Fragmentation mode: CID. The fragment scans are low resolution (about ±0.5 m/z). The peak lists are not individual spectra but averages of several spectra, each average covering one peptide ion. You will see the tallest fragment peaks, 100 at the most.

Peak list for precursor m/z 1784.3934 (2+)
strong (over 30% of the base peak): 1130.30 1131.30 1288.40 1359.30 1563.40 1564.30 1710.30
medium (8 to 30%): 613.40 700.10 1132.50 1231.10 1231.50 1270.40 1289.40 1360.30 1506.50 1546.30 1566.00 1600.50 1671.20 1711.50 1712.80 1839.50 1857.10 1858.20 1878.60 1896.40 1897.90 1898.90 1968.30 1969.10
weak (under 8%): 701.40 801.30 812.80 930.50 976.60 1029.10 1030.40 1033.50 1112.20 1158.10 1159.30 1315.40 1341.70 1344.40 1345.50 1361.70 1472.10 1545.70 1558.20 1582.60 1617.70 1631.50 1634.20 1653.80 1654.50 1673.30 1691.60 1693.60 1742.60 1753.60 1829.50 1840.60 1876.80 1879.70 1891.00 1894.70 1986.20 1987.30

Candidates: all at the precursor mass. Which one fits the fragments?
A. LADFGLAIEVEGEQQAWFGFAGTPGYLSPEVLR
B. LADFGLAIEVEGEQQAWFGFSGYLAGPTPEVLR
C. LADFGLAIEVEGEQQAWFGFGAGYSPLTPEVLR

LADFGLAIEVEGEQQAWFGFAGTPGYLSPEVLR, labeled A. The counts of b and y ions that match are 19 for A, 13 for B and 14 for C.

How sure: firm, 99%
Fragment ions: y5 = 613.40, y6 = 700.10, b8 = 801.30, b10 = 1029.10, y9 = 1033.50, y10 = 1130.30, y10 iso1 = 1131.30, y11 = 1231.50, y12-18 or y23^2 = 1270.40, y12 = 1288.40, y12 iso1 = 1289.40, b13 = 1344.40, b13 iso1 = 1345.50, y13 = 1359.30, y13 iso1 = 1360.30, y14 = 1506.50, y15 = 1563.40, y15 iso1 = 1564.30, b15-18 = 1582.60, b15 = 1600.50, b16-17 = 1654.50, y16-17 = 1693.60, b17-18 = 1839.50, y17-18 = 1878.60